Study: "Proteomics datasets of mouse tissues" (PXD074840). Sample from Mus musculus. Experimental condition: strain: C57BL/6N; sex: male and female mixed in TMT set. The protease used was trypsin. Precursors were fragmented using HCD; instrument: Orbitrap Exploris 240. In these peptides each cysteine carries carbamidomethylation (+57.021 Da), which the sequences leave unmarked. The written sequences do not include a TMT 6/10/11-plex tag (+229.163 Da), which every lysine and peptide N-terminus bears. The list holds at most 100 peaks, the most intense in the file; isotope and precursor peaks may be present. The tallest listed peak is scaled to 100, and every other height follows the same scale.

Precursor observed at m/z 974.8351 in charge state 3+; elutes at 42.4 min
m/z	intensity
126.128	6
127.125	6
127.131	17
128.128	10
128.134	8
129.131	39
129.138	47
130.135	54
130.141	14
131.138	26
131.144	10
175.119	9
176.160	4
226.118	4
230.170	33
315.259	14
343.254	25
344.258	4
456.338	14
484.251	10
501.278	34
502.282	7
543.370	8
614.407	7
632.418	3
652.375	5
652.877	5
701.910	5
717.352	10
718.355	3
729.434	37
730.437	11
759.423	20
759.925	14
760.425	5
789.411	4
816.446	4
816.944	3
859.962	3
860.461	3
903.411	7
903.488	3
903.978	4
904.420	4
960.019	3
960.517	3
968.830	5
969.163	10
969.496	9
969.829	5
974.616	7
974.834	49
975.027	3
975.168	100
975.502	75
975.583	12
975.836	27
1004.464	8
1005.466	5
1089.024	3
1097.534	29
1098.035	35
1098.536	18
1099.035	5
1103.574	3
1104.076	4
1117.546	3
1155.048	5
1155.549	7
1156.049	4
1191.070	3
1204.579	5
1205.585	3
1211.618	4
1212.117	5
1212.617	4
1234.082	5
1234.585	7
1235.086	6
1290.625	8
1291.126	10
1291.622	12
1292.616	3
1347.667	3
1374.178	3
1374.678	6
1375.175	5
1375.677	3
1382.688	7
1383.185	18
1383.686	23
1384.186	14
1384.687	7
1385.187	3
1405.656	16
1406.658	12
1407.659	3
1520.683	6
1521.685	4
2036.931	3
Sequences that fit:
* IISAN(deam)GCKVDNSSLTGESEPQTR (confidence 0.99)
Elemental formula: C115[13C]8H206N32[15N]2O45S
Theoretical neutral mass: 2921.4806 Da
Precursor mass error: +1.0 ppm
Intensity explained: 88%
Backbone bonds with an ion: 16 of 22
From protein: Sodium/potassium-transporting ATPase subunit alpha-1 (Atp1a1, Q8VDN2)
Protein positions: 205-227
Species: Mus musculus
Observed mass: 2921.483 Da
Residues whose order the peaks leave open: G6-K8, G16-E17, S18-E19, P20-T22
Explained peaks: reporter (126.128), reporter (127.125), reporter (127.131), reporter (128.128), reporter (128.134), reporter (129.131), reporter (129.138), reporter (130.135), reporter (130.141), reporter (131.138), reporter (131.144), y1 (175.119), internal PQ (226.118), whole tag (230.170), a1 (315.259), b1 (343.254), b1 iso1 (344.258), b2 (456.338), y4-NH3 (484.251), y4 (501.278), y4 iso1 (502.282), b3 (543.370), b4 (614.407), b8²⁺ (652.375), b8²⁺ iso1 (652.877), b9²⁺ (701.910), y6 (717.352), y6 iso1 (718.355), b5 (729.434), b5 iso1 (730.437), b10²⁺ (759.423), b10²⁺ iso1 (759.925), b10²⁺ iso2 (760.425), b11²⁺ (816.446), b11²⁺ iso1 (816.944), b12²⁺ (859.962), b12²⁺ iso1 (860.461), y8 (903.411), y8 iso1 (904.420), b14²⁺ (960.019), b14²⁺ iso1 (960.517), prec-H2O³⁺ (968.830), prec-NH3³⁺ (969.163), prec-NH3³⁺ iso1 (969.496), prec-NH3³⁺ iso2 (969.829), prec³⁺ (974.834), prec³⁺ iso1 (975.168), prec³⁺ iso2 (975.502), prec³⁺ iso3 (975.836), y9 (1004.464), y9 iso1 (1005.466), y18-NH3²⁺ (1089.024), y18²⁺ (1097.534), y18²⁺ iso1 (1098.035), y18²⁺ iso2 (1098.536), y18²⁺ iso3 (1099.035), b17²⁺ (1103.574), b17²⁺ iso1 (1104.076), y10 (1117.546), y19²⁺ (1155.048), y19²⁺ iso1 (1155.549), y19²⁺ iso2 (1156.049), y11 (1204.579), y11 iso1 (1205.585), b19²⁺ (1211.618), b19²⁺ iso1 (1212.117), b19²⁺ iso2 (1212.617), y21²⁺ (1234.082), y21²⁺ iso1 (1234.585), y21²⁺ iso2 (1235.086), y22²⁺ (1290.625), y22²⁺ iso1 (1291.126), y22²⁺ iso2 (1291.622), y13 (1405.656), y13 iso1 (1406.658), y13 iso2 (1407.659), y14 (1520.683), y14 iso1 (1521.685)